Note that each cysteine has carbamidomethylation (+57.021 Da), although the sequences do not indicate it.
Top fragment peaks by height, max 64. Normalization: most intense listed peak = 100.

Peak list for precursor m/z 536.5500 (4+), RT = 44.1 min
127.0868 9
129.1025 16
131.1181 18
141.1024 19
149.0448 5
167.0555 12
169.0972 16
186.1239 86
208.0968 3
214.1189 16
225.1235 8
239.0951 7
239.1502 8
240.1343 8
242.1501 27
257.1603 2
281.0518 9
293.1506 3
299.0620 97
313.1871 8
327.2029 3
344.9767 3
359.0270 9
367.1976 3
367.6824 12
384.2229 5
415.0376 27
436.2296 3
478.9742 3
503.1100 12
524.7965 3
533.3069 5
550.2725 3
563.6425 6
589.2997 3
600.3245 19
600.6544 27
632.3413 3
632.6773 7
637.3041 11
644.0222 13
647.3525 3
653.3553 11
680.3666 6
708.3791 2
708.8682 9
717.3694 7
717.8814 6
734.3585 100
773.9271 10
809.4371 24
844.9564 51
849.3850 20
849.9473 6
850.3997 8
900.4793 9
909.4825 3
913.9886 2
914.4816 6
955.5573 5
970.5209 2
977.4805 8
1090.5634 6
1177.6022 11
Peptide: NVLQAAIQKSLKDPSNNFR (prob. 90%)
Modifications: none | Formula: C93H155N29O29 | Calculated monoisotopic mass: 2142.1546 Da | Precursor mass error: +7.6 ppm | Matched intensity: 53% | Bond coverage: 14 of 18 | Residues the ladder does not order: N1-V2, I7-Q8, N17-R19
Fragment ions: y_3 436.2296 | y_4 550.2725 | y_5 637.3041 | y_6 734.3585 | y_6++ 367.6824 | y_7 849.3850 | y_8 977.4805 | y_9 1090.5634 | y_10 1177.6022 | y_10++ 589.2997 | y_11++ 653.3553 | y_13++ 773.9271 | y_14++ 809.4371 | y_15++ 844.9564 | y_15+++ 563.6425 | y_17+++ 644.0222 | b_2 214.1189 | b_3 327.2029 | y_12-H2O++ 708.3791 | y_12-NH3++ 708.8682 | y_16-NH3++ 900.4793 | a_2 186.1239 | int. LQ 242.1501 | int. QK 257.1603 | int. LQA 313.1871 | int. LQAA 384.2229

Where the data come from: Species: Homo sapiens. The protease here was trypsin. Method used for fragmentation: HCD.